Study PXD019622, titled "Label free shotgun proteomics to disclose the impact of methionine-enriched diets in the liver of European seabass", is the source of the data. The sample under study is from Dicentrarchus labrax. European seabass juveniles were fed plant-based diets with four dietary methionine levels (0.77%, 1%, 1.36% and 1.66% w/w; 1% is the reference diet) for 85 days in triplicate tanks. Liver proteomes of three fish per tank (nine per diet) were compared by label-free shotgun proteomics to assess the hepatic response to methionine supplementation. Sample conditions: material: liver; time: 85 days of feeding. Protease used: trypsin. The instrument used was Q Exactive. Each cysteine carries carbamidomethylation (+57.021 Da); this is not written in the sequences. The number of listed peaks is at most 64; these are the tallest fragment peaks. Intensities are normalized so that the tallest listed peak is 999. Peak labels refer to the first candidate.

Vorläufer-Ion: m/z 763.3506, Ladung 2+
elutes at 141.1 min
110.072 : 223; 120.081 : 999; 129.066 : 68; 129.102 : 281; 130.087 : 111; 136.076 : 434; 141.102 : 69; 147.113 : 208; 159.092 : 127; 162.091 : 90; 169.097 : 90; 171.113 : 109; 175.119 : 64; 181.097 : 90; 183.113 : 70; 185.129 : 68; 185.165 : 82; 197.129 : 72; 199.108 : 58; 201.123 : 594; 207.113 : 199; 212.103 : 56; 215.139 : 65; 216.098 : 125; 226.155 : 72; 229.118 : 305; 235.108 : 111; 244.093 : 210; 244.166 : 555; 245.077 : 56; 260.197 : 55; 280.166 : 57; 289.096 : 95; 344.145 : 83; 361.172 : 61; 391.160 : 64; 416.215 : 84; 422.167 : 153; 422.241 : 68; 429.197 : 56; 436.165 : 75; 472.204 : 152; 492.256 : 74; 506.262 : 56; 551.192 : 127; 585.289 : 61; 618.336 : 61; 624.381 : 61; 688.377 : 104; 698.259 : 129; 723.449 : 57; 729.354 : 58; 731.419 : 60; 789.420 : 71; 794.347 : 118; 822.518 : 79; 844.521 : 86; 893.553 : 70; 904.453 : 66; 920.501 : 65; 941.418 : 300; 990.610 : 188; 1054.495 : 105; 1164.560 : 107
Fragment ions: 147.113 [y1] | 244.166 [y2] | 506.262 [y4] | 794.347 [y6] | 941.418 [y7] | 1054.495 [y8] | 229.118 [b2] | 344.145 [b3] | 472.204 [b4] | 585.289 [b5] | 129.102 [y1-H2O] | 130.087 [y1-NH3] | 226.155 [y2-H2O] | 1164.560 [y9-H2O] | 201.123 [a2] | 216.098 [int DQ-CO] | 244.093 [int DQ] | 289.096 [int CQ] | 391.160 [int QFD] | 436.165 [int FCQ] | 551.192 [int CQFD] | 120.081 [immonium F]
Call: DLDQIFCQFDPK
Confidence in the match: 99%
Cleavages seen: 8 of 11 | Measured neutral mass: 1524.687 Da | Order not fixed by the main ion series: D1-L2, C7-Q8, F9-D10